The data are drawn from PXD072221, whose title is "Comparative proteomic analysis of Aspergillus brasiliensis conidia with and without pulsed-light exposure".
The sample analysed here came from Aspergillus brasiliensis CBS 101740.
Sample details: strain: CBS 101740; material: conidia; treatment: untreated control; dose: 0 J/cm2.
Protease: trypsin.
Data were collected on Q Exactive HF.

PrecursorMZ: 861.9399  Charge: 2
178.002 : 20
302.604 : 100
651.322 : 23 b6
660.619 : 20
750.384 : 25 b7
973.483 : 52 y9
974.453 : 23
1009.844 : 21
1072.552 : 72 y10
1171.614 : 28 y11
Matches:
- DGKNHVVAC[Carbamidomethyl]PTAANLR | low, 60%